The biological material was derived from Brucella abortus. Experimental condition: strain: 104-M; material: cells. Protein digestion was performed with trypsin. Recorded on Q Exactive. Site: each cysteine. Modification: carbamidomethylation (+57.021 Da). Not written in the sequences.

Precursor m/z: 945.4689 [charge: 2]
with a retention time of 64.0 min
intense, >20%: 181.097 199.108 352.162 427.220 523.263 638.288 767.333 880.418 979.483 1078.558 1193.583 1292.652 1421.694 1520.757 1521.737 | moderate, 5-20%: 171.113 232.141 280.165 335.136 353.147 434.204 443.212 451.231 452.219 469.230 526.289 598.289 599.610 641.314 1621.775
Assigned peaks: y2+ at 232.14; y5+ at 523.26; y6+ at 638.29; y7+ at 767.33; y8+ at 880.42; y9+ at 979.48; y10+ at 1078.56; y11+ at 1193.58; y12+ at 1292.65; y13+ at 1421.69; y14+ at 1520.76; b6+ at 598.29; b4-H2O+ at 352.16; b4-NH3+ at 353.15; b5-H2O+ at 451.23; b5-NH3+ at 452.22; internal PT-CO at 171.11; internal PT-H2O at 181.10; internal PT at 199.11; internal PTVE at 427.22; internal VEVD at 443.21; internal PTVEV at 526.29; internal PTVEVD at 641.31
Ranking:
1) GNPTVEVDVVLEDGSFGR, near certain
PTMs: none
Formula: C81H128N22O30
Monoisotopic mass: 1888.9167 Da
Mass error: +3.5 ppm
Intensity explained: 89%
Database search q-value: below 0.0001
Species: Brucella abortus
Neutral mass: 1888.923 Da
Residues whose order the peaks leave open: G1-T4, G14-F16, G17-R18